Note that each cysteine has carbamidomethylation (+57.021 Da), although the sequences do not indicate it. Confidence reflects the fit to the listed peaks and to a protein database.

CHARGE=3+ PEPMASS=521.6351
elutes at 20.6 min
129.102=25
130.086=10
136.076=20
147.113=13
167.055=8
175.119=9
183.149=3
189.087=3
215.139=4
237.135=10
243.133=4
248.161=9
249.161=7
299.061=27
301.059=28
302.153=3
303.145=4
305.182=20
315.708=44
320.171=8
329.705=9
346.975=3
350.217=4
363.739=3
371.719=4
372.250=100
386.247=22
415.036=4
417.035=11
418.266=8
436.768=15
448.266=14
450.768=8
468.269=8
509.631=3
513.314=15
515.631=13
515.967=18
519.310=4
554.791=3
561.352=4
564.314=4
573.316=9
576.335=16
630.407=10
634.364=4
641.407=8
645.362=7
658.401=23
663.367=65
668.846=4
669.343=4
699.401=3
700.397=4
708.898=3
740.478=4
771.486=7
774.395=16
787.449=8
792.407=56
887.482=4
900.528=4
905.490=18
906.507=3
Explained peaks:
- y(1) +K, 147.113
- y(2) +T, 248.161
- y(3) +G, 305.182
- y(4) +L, 418.266
- y(5) +T, 519.310
- y(6) +G, 576.335
- y(7) +S, 663.367
- y(8) +E, 792.407
- y(9) +L, 905.490
- b(2) +YR, 320.171
- b(3) +K, 448.266
- b(5) +PL, 658.401
- b(5)++, 329.705
- b(6) +L, 771.486
- b(6)++, 386.247
- b(7) +E, 900.528
- b(7)++, 450.768
- b(10)++ +SGT, 573.316
- b(13)++ +LGT, 708.898
- y(1)-H2O, 129.102
- y(1)-NH3, 130.086
- y(7)-H2O, 645.362
- y(8)-H2O, 774.395
- y(9)-H2O, 887.482
- b(2)-NH3, 303.145
- b(10)-H2O++, 564.314
- a(5), 630.407
- precursor-H2O+++, 515.631
- int(TL), 215.139
- int(LE), 243.133
- imm Y, 136.076
- precursor-H2O+++ isotope, 515.967
Candidate peptides:
#1 YRKPLLESGTLGTK (0.99)
Molecular formula: C70H119N19O21
Monoisotopic mass: 1561.8828 Da
Precursor mass error: +0.4 ppm
Bond coverage: 11 of 13
Protein: Ubiquitin-like modifier-activating enzyme 1 (UBA1, P22314)
Position in protein: 591-604
Protein's organism: Homo sapiens
Neutral mass: 1561.883 Da
Order not shown by the fragments: Y1-R2, P4-L5

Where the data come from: Sampled organism(s): Homo sapiens. Experimental condition: run type: fraction series; strain: MHCC97H; material: cells; health: hepatocellular carcinoma; method: Q Exactive, data-dependent LC-MS/MS; fraction: fraction 11. Peptide fragmentation: HCD.